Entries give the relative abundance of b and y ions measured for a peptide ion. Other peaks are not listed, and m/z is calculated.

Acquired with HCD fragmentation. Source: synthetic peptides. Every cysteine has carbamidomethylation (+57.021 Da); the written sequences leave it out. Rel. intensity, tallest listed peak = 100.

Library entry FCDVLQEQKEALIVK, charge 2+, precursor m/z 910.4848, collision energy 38
147.113	31	y1
246.181	27	y2
308.106	40	b2
359.265	10	y3
423.133	100	b3
472.349	7	y4
522.202	19	b4
543.386	8	y5
635.286	7	b5
639.295	4	b10^2+
672.429	6	y6
763.344	5	b6
800.524	4	y7
892.387	6	b7
1020.445	3	b8
1057.625	7	y9
1185.684	9	y10
1277.583	6	b10
1298.768	6	y11
1348.620	6	b11
1461.704	4	b12

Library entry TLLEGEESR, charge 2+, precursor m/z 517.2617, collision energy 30
175.119	2	y1
215.139	65	b2
262.151	8	y2
328.223	7	b3
391.194	5	y3
410.196	7	y7^2+
457.266	2	b4
520.236	3	y4
577.258	53	y5
706.300	61	y6
819.384	100	y7
932.468	2	y8

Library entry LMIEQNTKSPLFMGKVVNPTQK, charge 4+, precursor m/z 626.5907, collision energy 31
147.113	19	y1
245.132	57	b2
275.171	11	y2
358.216	7	b3
376.219	2	y3
457.277	7	y8^2+
473.272	23	y4
485.788	10	y9^2+
486.943	2	y13^3+
515.953	1	y14^3+
523.271	2	b9^2+
551.308	11	y10^2+
558.652	2	y15^3+
571.797	2	b10^2+
587.315	16	y5
624.842	12	y11^2+
630.349	4	y17^3+
673.035	14	y18^3+
681.384	2	y12^2+
686.383	23	y6
710.048	14	b19^3+
716.049	35	y19^3+
729.911	11	y13^2+
753.744	100	y20^3+
773.427	16	y14^2+
785.452	26	y7
797.424	35	y21^3+
837.474	10	y15^2+
887.998	6	y16^2+
913.547	4	y8
945.019	9	y17^2+
970.568	15	y9
1009.049	4	y18^2+
1045.535	2	b9
1073.570	5	y19^2+
1101.609	6	y10
1248.677	4	y11
1458.814	1	y13

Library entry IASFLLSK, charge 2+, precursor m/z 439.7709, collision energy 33
147.113	28	y1
185.128	61	b2
234.145	77	y2
272.160	8	b3
347.229	68	y3
419.229	39	b4
460.313	40	y4
532.313	8	b5
607.381	16	y5
694.413	100	y6
765.451	96	y7